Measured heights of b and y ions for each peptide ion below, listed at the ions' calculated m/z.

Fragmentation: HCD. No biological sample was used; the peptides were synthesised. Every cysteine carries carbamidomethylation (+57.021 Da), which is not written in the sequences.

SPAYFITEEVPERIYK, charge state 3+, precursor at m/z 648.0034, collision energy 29
147.113	16	y1
185.092	33	b2
256.129	33	b3
310.176	7	y2
403.232	27	y6^2
419.193	11	b4
452.766	7	y7^2
517.287	4	y8^2
566.261	11	b5
579.361	4	y4
581.809	4	y9^2
632.333	24	y10^2
679.345	11	b6
688.875	22	y11^2
708.404	4	y5
762.409	51	y12^2
780.393	4	b7
805.457	100	y6
843.940	36	y13^2
879.459	42	y14^2
904.525	16	y7
909.435	7	b8
927.985	4	y15^2
1033.568	13	y8
1038.478	9	b9
1162.610	7	y9
1263.658	16	y10
1376.742	4	y11

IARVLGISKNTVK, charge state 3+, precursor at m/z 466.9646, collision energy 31
147.113	61	y1
185.128	4	b2
220.653	3	b4^2
246.181	8	y2
277.195	3	b5^2
295.187	6	y5^2
305.705	6	b6^2
338.703	41	y6^2
341.230	9	b3
347.229	7	y3
362.247	2	b7^2
395.245	7	y7^2
405.763	3	b8^2
423.756	8	y8^2
440.298	15	b4
469.811	3	b9^2
480.298	2	y9^2
526.832	12	b10^2
553.382	16	b5
577.356	21	b11^2
589.367	17	y5
607.883	6	y11^2
610.404	100	b6
626.890	8	b12^2
643.401	44	y12^2
676.399	56	y6
723.488	32	b7
789.483	3	y7
810.520	11	b8
846.504	9	y8
938.615	4	b9

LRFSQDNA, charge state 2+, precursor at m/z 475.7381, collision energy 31
204.098	12	y2
270.192	38	b2
316.679	6	b5^2
374.193	9	b6^2
417.261	12	b3
504.293	34	b4
632.352	59	b5
747.378	100	b6
861.421	18	b7

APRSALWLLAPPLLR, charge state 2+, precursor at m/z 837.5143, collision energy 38
169.097	7	b2
175.119	100	y1
288.203	10	y2
325.198	23	b3
391.719	5	b7^2
412.230	7	b4
448.261	12	b8^2
483.267	6	b5
498.340	11	y4
504.803	10	b9^2
540.322	2	b10^2
588.848	2	b11^2
595.393	77	y5
666.430	43	y6
753.469	22	y13^2
779.514	49	y7
782.431	20	b7
801.996	16	y14^2
892.598	48	y8
895.515	36	b8
1008.599	31	b9
1078.677	48	y9
1079.636	95	b10
1191.761	24	y10
1262.798	18	y11
1349.830	38	y12
1386.826	7	b13
1499.910	8	b14

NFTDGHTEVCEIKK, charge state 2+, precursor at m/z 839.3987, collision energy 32
147.113	69	y1
262.119	44	b2
275.208	100	y2
388.292	36	y3
672.274	34	b6
677.365	26	y5
708.843	85	y12^2
776.433	27	y6
782.377	33	y13^2
905.476	34	y7
1001.432	27	b9
1006.524	83	y8
1200.604	49	y10
1290.505	60	b11
1315.631	45	y11
1403.590	42	b12
1416.679	38	y12